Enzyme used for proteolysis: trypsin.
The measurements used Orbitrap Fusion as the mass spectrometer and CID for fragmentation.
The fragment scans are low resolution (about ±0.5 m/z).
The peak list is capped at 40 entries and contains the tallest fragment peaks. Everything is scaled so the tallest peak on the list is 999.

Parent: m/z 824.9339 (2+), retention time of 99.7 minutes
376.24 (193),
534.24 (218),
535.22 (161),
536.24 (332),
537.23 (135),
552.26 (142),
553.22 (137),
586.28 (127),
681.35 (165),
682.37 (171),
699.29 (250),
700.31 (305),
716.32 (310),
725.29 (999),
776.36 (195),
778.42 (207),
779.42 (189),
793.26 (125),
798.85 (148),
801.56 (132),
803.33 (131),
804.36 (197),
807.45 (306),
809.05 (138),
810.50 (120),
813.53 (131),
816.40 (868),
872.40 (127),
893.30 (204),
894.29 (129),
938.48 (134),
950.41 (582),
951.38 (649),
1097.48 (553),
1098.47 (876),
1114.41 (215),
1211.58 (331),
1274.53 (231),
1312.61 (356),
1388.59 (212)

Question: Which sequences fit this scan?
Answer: SLHTLFGDELC(+57.02)K(+229.16) (confidence 99%)

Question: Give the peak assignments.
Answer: y1 = 376.24, y2 = 536.24, y4 = 778.42, y5 = 893.30, y6 = 950.41, y7 = 1097.48, y10++ = 725.29, b5 = 552.26, b6 = 699.29, b5-H2O = 534.24, b6-H2O = 681.35, y2 13C = 537.23, y5 13C = 894.29

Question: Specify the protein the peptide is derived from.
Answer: Albumin (ALB, P02769, Bos taurus), residues 89 to 100.

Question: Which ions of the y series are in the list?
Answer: y1, y2, y4, y5, y6, y7 and y10.

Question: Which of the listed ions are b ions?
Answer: b5 and b6.

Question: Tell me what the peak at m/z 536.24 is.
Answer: Ion: y2. m/z: 536.24. Corresponds to the last 2 residues (CK), charge 1+.